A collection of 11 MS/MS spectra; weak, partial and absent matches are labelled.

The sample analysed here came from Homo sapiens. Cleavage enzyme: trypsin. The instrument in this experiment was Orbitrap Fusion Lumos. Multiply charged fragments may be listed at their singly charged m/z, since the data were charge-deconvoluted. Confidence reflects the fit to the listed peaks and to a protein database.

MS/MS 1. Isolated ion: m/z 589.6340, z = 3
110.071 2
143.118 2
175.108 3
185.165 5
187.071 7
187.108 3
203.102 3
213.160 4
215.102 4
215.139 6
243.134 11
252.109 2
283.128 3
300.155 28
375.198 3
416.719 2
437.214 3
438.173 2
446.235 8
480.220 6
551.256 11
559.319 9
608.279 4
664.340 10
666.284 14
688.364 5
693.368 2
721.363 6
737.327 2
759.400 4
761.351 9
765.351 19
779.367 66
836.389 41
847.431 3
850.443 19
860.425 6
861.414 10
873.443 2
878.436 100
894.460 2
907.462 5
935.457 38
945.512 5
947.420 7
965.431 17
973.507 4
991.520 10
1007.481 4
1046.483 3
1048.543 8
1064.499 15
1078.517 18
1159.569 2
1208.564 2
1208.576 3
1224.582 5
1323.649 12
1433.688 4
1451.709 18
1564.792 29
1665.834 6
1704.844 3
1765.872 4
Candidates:
1. TTLQVDTLNAELAAER and a sodium ion in place of a proton (+21.982 Da), position not fixed by the fragments	0.90
What each peak is:
175.108: a2
203.102: b2
375.198: y3
446.235: y4
559.319: y5
688.364: y6
759.400: y7
873.443: y8
894.460: b8
1208.576: b11
1224.582: y11
1323.649: y12
1433.688: y13-H2O
1451.709: y13
1564.792: y14
1665.834: y15

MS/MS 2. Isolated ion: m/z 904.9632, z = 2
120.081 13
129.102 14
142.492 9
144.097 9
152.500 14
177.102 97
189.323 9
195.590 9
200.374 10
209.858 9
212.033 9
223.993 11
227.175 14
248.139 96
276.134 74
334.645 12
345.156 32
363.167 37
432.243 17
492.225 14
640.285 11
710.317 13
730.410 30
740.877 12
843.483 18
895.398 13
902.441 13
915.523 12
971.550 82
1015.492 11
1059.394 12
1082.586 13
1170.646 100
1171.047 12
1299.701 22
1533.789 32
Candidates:
1. (+57.02)-FASFEAQGALANIAVDK	0.70
What each peak is:
120.081: immonium F
129.102: y1-H2O
177.102: a1
248.139: a2
276.134: b2
345.156: b3-H2O
363.167: b3
432.243: y4
492.225: b4-H2O
710.317: b6
730.410: y7
843.483: y8
895.398: b8
971.550: y10
1082.586: y11-NH3
1170.646: y12
1299.701: y13
1533.789: y15

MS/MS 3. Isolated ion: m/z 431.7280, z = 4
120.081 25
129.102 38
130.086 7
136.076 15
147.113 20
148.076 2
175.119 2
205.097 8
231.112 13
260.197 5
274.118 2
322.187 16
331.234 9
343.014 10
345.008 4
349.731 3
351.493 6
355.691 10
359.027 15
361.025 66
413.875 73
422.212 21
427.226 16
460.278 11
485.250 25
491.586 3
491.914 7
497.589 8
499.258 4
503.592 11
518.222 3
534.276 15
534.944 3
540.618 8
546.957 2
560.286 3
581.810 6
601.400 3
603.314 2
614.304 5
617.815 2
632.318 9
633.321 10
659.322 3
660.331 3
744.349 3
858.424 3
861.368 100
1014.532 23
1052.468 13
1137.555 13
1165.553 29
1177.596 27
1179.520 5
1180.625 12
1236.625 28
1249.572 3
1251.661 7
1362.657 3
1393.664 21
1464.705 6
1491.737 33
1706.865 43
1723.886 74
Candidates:
1. SKQEALKNDLVEALK and a calcium ion in place of two protons (+37.947 Da), position not fixed by the fragments	0.90
What each peak is:
129.102: y1-H2O
130.086: y1-NH3
147.113: y1
260.197: y2
331.234: y3
351.493: b9+++
422.212: b11+++
427.226: precursor-H2O++++
460.278: y4
503.592: y13+++
518.222: b9-NH3++
534.276: y9++
581.810: y10-H2O++
1052.468: b9
1137.555: a10
1165.553: b10
1180.625: y10
1251.661: y11
1393.664: b12
1464.705: b13
1491.737: y13-NH3
1723.886: precursor

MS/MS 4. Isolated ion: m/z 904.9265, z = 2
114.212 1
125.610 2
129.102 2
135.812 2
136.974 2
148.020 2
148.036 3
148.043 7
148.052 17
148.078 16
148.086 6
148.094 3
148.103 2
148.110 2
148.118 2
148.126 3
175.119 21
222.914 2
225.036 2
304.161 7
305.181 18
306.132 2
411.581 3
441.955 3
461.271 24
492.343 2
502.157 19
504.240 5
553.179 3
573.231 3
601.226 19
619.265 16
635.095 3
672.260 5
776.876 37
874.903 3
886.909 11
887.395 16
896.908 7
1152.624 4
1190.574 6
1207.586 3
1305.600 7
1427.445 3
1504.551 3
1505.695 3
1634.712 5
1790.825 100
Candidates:
1. KIQVLQQQADDAEER with a calcium ion in place of two protons (+37.947 Da); the site is not settled	0.40
What each peak is:
175.119: y1
304.161: y2
504.240: y4
619.265: y5
1190.574: b10
1305.600: b11
1505.695: b13
1634.712: b14

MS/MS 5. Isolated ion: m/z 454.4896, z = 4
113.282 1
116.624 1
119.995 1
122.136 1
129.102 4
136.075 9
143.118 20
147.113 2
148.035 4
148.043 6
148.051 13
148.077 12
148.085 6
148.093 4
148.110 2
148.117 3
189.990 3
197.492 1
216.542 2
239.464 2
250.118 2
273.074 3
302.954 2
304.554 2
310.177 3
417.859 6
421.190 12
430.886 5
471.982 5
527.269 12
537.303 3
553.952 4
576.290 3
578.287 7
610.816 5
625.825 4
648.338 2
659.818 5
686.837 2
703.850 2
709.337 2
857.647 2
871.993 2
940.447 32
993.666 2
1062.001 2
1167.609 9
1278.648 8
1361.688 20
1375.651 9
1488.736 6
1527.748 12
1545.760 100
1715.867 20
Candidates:
1. VGLGLGYLELPQINYK, carrying a calcium ion in place of two protons (+37.947 Da) at an undetermined site	0.90
What each peak is:
129.102: a2
136.075: immonium Y
147.113: y1
310.177: y2
537.303: y4
578.287: y9++
648.338: y5-NH3
659.818: y10++
940.447: b9
1278.648: b12
1375.651: y11
1488.736: y12
1527.748: y13-H2O
1545.760: y13
1715.867: y15

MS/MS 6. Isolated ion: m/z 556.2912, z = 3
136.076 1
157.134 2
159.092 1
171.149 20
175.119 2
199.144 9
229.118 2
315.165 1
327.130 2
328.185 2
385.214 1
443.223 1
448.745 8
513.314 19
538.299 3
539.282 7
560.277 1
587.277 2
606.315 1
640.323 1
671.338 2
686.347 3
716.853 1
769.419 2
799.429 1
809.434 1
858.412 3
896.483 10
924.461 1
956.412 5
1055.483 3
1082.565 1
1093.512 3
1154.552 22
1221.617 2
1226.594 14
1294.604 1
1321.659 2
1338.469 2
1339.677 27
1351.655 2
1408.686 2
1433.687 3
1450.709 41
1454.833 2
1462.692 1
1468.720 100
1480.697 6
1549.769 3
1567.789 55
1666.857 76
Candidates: no confident match

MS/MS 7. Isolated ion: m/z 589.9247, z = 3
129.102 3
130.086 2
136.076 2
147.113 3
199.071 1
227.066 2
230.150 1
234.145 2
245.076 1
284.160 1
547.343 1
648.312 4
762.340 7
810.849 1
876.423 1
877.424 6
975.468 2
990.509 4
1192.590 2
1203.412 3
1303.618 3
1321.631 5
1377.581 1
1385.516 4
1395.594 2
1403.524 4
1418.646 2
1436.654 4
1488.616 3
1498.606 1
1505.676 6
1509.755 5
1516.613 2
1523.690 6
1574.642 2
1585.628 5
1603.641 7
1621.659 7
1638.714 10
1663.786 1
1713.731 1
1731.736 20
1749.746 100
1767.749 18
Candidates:
1. EDSDEVHLEELSLSK + a calcium ion in place of two protons (+37.947 Da) (site open)	0.90
What each peak is:
129.102: y1-H2O
130.086: y1-NH3
147.113: y1
227.066: b2-H2O
234.145: y2
245.076: b2
547.343: y5
762.340: y13++
810.849: y14-H2O++
1203.412: b10-H2O
1303.618: y11-H2O
1321.631: y11
1403.524: b12-H2O
1418.646: y12-H2O
1436.654: y12
1505.676: y13-H2O
1516.613: b13-H2O
1523.690: y13
1603.641: b14-H2O
1621.659: b14
1638.714: y14
1767.749: precursor

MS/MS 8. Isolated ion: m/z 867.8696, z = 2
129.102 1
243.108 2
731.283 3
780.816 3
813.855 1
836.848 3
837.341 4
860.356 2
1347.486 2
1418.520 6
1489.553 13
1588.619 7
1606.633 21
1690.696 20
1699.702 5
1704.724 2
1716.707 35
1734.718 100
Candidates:
1. NQLEESEFTC(+57.02)AAAVK with a calcium ion in place of two protons (+37.947 Da) (unlocalised)	0.35
What each peak is:
129.102: y1-H2O
243.108: b2
1347.486: b11
1418.520: b12
1489.553: b13
1588.619: b14
1734.718: precursor

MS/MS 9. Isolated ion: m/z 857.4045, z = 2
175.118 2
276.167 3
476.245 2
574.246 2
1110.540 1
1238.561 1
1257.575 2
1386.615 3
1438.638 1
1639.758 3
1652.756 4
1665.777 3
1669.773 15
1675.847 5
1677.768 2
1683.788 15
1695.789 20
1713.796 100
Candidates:
1. VVEEAPSIFLDAETR + a calcium ion in place of two protons (+37.947 Da) (site open)	0.40
What each peak is:
175.118: y1
276.167: y2
476.245: y4
1238.561: b11
1257.575: y11
1386.615: y12
1438.638: b13
1713.796: precursor

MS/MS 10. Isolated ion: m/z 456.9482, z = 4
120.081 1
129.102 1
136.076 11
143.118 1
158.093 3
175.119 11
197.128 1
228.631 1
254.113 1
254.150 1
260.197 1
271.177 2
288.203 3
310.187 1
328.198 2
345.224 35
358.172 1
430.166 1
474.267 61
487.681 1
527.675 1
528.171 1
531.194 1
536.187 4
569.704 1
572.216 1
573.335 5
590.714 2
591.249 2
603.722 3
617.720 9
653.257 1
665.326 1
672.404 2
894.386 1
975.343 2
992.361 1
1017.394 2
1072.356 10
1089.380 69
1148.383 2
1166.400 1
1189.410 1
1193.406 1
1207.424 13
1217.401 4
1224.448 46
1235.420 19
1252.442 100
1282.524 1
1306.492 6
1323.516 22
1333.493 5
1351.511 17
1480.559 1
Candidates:
1. NKDQGTYEDYVEGLR and a calcium ion in place of two protons (+37.947 Da), position not fixed by the fragments	0.90
What each peak is:
136.076: immonium Y
158.093: y1-NH3
175.119: y1
228.631: y4-H2O++
271.177: y2-NH3
288.203: y2
328.198: y3-NH3
345.224: y3
358.172: b3
474.267: y4
536.187: b9-H2O++
573.335: y5
617.720: b10-H2O++
1072.356: b9-NH3
1089.380: b9
1224.448: a10
1235.420: b10-NH3
1252.442: b10
1282.524: y10
1323.516: a11
1333.493: b11-H2O
1351.511: b11
1480.559: b12

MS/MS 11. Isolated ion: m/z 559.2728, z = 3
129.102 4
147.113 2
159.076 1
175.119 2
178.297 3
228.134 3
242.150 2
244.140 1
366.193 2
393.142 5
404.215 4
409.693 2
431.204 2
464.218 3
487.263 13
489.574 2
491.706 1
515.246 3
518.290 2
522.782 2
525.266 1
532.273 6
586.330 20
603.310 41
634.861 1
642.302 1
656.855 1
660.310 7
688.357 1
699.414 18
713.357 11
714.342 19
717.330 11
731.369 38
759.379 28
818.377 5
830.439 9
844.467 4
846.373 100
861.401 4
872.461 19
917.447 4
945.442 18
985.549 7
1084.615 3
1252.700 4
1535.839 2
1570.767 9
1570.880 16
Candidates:
1. SRWETGEVQAQS(+27.99)AAK	0.80
What each peak is:
129.102: y1-H2O
147.113: y1
159.076: internal TG
228.134: internal VQ
244.140: b2
404.215: y4
464.218: b8-H2O++
515.246: y5-NH3
532.273: y5
603.310: y6
642.302: b5-H2O
660.310: b5
713.357: y7-H2O
714.342: y7-NH3
717.330: b6
731.369: y7
818.377: a7
830.439: y8
846.373: b7
917.447: a8
945.442: b8
1570.767: y14-H2O